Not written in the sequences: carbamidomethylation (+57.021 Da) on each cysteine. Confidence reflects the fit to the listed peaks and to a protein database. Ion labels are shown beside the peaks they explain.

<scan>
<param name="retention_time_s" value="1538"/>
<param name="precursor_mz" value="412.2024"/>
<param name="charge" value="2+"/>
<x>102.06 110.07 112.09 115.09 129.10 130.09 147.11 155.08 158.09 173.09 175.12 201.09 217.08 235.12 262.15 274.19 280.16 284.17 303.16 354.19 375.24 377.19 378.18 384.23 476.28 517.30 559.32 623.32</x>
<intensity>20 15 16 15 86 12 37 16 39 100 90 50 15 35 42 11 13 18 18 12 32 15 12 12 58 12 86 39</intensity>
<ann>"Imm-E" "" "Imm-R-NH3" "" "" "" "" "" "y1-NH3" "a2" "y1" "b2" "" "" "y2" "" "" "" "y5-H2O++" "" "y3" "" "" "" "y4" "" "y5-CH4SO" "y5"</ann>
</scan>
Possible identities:
- AEM[Oxidation]TLSR, 99%
Modified residues: oxidation on M3 | Elemental formula: C32H58N10O13S | Backbone bonds with an ion: 5 of 6 | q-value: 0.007 | Observed mass: 822.390 Da | Stretches of unproven order: A1-E2

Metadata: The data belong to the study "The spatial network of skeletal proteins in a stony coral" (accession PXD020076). The sample derives from Stylophora pistillata. Sample details: material: skeleton (cleaned skeletal powder); treatment: BS3 cross-linking; extract: EDTA-soluble skeletal organic matrix. The protein sample was treated with trypsin for digestion. Measurements were performed with Q Exactive HF as the instrument.